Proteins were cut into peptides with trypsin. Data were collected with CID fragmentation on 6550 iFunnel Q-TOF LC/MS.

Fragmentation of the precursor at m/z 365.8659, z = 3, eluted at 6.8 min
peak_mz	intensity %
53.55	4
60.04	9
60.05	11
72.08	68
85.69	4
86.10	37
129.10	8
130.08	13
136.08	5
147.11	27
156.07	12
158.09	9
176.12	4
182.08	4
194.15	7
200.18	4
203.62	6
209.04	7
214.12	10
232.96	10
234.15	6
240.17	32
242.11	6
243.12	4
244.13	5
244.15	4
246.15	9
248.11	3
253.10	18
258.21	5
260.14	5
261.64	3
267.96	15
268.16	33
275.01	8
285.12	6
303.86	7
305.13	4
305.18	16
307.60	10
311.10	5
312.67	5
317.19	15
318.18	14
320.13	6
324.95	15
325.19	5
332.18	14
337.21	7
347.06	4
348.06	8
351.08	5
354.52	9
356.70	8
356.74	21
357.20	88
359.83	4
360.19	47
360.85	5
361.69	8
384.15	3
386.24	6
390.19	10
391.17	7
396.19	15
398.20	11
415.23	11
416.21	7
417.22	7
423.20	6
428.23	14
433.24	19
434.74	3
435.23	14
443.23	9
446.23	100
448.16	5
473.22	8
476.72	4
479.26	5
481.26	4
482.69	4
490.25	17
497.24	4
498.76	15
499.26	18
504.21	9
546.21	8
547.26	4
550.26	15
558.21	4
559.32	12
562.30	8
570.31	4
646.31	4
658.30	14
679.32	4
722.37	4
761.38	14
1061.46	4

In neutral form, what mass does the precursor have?
1094.576 Da, from (m/z − 1.00728) × 3.

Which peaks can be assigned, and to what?
147.11 y1; 234.15 y2; 305.18 y3; 433.24 y4; 434.74 y8++; 498.76 y9++; 332.18 b6++; 129.10 y1-H2O; 415.23 y4-H2O; 416.21 y4-NH3; 357.20 y7-H2O++; 490.25 y9-NH3++; 360.19 prec-NH3+++; 72.08 imm(V); 86.10 imm(L/I)

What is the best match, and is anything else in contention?
VQHANIQASK
Assignment confidence: 90%
Runners-up: nothing close

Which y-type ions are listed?
y1, y2, y3, y4, y8 and y9.

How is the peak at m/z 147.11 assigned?
Peak m/z 147.11 -> y1: the last residue (K), charge 1+.

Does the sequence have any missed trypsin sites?
No, none.